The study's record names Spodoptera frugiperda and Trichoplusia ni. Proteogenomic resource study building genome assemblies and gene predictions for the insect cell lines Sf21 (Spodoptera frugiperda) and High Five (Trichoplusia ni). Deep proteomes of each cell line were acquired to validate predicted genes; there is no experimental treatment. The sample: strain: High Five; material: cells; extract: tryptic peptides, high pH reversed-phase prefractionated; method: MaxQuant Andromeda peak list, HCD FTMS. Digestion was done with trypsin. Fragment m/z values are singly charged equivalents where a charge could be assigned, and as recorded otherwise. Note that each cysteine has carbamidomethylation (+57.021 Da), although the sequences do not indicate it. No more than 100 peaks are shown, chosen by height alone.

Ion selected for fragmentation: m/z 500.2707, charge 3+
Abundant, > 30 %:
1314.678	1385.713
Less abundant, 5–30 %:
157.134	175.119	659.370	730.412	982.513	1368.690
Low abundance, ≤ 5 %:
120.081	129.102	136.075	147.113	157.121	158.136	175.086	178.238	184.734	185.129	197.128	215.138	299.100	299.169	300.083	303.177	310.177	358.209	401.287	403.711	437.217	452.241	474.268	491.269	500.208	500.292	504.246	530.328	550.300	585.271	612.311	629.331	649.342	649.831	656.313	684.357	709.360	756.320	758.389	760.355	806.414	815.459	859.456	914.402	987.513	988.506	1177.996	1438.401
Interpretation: LAGNRQEAEELLR, probability 0.99
PTMs: none | Formula: C62H107N21O22 | Monoisotopic mass: 1497.7900 Da | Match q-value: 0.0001 | Observed mass: 1497.790 Da | Order not fixed by the main ion series: N4-R5
Assigned peaks: a2 at 157.134, a2 isotope at 158.136, y1 at 175.119, b2 at 185.129, y3 at 401.287, y4 at 530.328, y10++ at 629.331, y5 at 659.370, y12-H2O++ at 684.357, y6 at 730.412, y7 at 859.456, y8 at 987.513, y11 at 1314.678, y12-NH3 at 1368.690, y12 at 1385.713